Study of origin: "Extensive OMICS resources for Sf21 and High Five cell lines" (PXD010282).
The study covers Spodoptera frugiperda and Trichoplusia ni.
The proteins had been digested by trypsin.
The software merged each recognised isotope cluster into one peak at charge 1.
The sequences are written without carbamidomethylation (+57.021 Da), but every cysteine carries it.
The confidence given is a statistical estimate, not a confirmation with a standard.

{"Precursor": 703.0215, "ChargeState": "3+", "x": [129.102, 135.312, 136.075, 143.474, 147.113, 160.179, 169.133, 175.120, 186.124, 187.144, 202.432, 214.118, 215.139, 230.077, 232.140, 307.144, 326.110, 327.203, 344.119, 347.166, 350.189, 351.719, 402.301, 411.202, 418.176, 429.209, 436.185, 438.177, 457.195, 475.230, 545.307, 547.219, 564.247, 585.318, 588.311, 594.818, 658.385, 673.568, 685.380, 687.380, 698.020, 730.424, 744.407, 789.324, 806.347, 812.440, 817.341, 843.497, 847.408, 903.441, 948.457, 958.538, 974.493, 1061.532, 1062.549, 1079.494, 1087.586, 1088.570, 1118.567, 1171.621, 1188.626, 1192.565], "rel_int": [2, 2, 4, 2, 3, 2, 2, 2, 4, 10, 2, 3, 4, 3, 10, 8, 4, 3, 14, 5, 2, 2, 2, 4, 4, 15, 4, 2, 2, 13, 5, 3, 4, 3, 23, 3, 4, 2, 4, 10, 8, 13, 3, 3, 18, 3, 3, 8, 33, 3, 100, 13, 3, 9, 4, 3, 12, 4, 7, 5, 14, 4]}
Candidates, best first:
* LTYRPVIDETLNQQECK [0.99]
Formula: C90H147N25O31S
Calculated mass: 2106.0416 Da
Source protein: Succinate dehydrogenase [ubiquinone] flavoprotein subunit, mitochondrial (LOC113493067, A0A7E5VEH7)
Protein's organism: Trichoplusia ni
Measured neutral mass: 2106.043 Da
Assigned peaks:
129.102: y1-H2O
136.075: immonium Y
147.113: y1
187.144: a2
215.139: b2
307.144: y2
418.176: y3-H2O
436.185: y3
547.219: y4-NH3
564.247: y4
594.818: b10++
730.424: b6
789.324: y6-NH3
806.347: y6
958.538: b8
1087.586: b9
1188.626: b10